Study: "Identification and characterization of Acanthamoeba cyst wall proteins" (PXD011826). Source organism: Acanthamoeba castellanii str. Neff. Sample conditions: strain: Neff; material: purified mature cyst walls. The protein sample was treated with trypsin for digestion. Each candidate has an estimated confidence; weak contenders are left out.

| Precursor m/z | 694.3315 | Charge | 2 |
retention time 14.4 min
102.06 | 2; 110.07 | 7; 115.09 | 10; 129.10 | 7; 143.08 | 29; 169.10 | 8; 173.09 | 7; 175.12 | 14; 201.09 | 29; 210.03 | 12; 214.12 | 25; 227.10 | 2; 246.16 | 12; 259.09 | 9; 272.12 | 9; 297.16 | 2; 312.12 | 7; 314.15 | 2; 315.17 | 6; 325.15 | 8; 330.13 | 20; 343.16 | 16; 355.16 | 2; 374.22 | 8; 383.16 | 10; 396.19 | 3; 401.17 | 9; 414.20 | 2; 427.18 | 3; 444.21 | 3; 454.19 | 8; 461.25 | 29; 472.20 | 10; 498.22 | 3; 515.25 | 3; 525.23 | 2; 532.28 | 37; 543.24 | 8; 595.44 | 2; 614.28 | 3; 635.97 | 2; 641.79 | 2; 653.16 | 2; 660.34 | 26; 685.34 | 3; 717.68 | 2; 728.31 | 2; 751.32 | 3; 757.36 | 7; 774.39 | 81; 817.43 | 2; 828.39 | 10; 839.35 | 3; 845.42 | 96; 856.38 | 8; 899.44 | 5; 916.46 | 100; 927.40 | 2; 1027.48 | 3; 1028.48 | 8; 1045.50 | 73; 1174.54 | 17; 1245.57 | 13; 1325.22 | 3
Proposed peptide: EAEQAAQQASQAR 0.80 or EAEAQAQQASQAR 0.15
Interpreted peaks (first sequence): 102.06: a1, 173.09: a2, 175.12: y1, 201.09: b2, 246.16: y2, 312.12: b3-H2O, 330.13: b3, 374.22: y3, 461.25: y4, 532.28: y5, 660.34: y6, 728.31: b7, 839.35: b8-NH3, 856.38: b8, 927.40: b9